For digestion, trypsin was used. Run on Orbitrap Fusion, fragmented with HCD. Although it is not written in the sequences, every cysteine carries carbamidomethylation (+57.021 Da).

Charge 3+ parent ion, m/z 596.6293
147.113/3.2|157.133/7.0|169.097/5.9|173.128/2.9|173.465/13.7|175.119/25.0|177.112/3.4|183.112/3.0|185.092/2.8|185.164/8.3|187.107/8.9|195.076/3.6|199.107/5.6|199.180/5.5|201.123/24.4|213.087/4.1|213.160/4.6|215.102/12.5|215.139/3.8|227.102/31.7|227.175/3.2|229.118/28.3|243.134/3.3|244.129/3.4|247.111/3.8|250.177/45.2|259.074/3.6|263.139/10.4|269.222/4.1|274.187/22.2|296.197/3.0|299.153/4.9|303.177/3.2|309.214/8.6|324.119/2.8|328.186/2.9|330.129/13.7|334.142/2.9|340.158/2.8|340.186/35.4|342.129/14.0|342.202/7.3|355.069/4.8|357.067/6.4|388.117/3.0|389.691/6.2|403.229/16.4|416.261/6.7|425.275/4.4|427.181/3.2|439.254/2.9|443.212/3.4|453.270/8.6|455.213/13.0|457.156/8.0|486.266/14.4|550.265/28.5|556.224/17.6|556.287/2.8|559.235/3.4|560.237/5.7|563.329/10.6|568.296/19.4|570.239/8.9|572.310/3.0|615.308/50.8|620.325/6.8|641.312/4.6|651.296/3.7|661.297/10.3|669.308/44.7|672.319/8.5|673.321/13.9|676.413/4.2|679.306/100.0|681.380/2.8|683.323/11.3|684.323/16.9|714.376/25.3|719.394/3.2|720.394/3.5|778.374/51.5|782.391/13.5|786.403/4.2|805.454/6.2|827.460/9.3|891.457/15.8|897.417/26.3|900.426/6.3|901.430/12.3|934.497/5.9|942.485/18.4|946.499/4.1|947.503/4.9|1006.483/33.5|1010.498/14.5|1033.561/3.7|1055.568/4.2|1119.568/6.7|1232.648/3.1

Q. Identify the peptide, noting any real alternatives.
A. VDDPELIDLVEM(ox)EVR
Posterior probability: 99%

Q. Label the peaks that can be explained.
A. y1 at 175.12, int. DP-CO at 185.09, int. LV-CO at 185.16, a2 at 187.11, int. PE-CO at 199.11, int. LI-CO at 199.18, int. ID-CO at 201.12, int. DP at 213.09, int. LV at 213.16, b2 at 215.10, int. EL-CO at 215.14, int. PE at 227.10, int. LI at 227.18, int. ID at 229.12, int. EL at 243.13, y2 at 274.19, int. DPE-H2O at 324.12, int. DLV at 328.19, b3 at 330.13, y5^2 at 340.16, int. PEL at 340.19, int. DPE at 342.13, int. LID at 342.20, y6^2 at 389.69, y3 at 403.23, b4 at 427.18, int. PELI at 453.27, int. DPEL at 455.21, int. DDPE at 457.16, y4-CH4SO at 486.27, y4 at 550.27, b5 at 556.22, int. PELID at 568.30, y5-CH4SO at 615.31, a6 at 641.31, b6-H2O at 651.30, y5-H2O at 661.30, b6 at 669.31, y5 at 679.31, int. PELIDL at 681.38, y6-CH4SO at 714.38, y6 at 778.37, b7 at 782.39, y7-CH4SO at 827.46, y7 at 891.46, b8 at 897.42, y8-CH4SO at 942.49, y8 at 1006.48, b9 at 1010.50, y9-CH4SO at 1055.57, y9 at 1119.57, y10 at 1232.65

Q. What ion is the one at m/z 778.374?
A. m/z 778.374 is due to y6, that is, the last 6 residues (VEMEVR), charge 1+.

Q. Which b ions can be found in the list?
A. b2, b3, b4, b5, b6, b7, b8 and b9.